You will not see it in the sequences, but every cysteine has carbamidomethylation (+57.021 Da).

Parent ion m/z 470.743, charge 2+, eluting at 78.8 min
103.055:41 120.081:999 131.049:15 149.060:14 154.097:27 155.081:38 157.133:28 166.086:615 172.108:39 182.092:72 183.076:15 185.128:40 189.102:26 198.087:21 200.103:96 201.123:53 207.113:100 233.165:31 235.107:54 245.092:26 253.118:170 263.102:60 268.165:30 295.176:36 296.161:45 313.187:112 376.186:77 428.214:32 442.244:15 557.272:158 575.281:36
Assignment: QALFDISF - 0.99
PTMs: none | Chemical formula: C45H65N9O13 | Calculated mass: 939.4702 Da | Matched intensity: 87% | Order taken from the database: Q1-A2, F4-D5
Fragment annotation: 120.08 imm(F), 157.13 internal AL-CO, 166.09 y1, 172.11 a2, 182.09 b2-H2O, 183.08 b2-NH3, 185.13 internal AL, 200.10 b2, 201.12 internal IS, 235.11 y2-H2O, 253.12 y2, 263.10 internal FD, 295.18 b3-H2O, 296.16 b3-NH3, 313.19 b3, 376.19 internal LFD, 442.24 b4-H2O, 557.27 b5-H2O, 575.28 b5

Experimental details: Organism: Synechococcus elongatus PCC 7942 = FACHB-805. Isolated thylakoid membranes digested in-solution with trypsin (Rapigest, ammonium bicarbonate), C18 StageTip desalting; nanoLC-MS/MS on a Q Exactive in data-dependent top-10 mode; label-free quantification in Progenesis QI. Experimental condition: strain: PCC 7942; material: isolated thylakoid membranes; genotype: wild type; medium: BG11; treatment: growth light (40 µmol photons m-2 s-1); time: 14 days. The enzyme used for digestion was trypsin. Spectrometer: Q Exactive.